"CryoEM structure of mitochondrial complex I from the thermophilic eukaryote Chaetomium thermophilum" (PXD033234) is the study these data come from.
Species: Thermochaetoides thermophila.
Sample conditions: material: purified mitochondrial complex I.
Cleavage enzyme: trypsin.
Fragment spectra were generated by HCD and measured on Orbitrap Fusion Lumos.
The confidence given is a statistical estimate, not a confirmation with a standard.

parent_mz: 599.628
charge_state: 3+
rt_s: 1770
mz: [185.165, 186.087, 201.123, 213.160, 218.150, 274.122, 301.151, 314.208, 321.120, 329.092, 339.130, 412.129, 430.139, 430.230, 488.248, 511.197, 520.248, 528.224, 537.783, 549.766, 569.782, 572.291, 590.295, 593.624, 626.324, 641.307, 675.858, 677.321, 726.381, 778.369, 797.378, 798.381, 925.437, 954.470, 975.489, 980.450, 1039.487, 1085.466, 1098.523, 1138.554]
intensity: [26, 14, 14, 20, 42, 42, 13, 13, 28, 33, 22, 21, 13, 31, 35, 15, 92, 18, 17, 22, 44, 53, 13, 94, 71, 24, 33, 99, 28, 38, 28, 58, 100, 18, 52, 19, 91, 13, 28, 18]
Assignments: 218.150 is y2+ +AK; 1039.487 is y8+; 520.248 is y8++; 1138.554 is y9+ +V; 569.782 is y9++; 626.324 is y10++ +I; 675.858 is y11++ +V; 726.381 is y12++ +T; 186.087 is b2+ +QG; 201.123 is y2-NH3+; 430.230 is y4-CH4SO+; 975.489 is y8-CH4SO+; 488.248 is y8-CH4SO++; 537.783 is y9-CH4SO++; 329.092 is b3-NH3+; 430.139 is b4-NH3+; 528.224 is b5-H2O+; 641.307 is b6-H2O+; 593.624 is precursor-H2O+++; 185.165 is VI-CO internal; 213.160 is VI internal; 314.208 is TVI internal
Match: QGC[Carbamidomethyl]TVIVPYREEM[Oxidation]AK - firm, 99%
Elemental formula: C76H125N21O25S2 | Share of listed intensity explained: 57% | Bond coverage: 7 of 14 | Protein: NADH dehydrogenase (Ubiquinone)-like protein (CTHT_0048740, G0SB35) | Location: 73-87 | Organism: Chaetomium thermophilum | Observed mass: 1795.862 Da | Order taken from the database: Q1-G2, P8-M13, A14-K15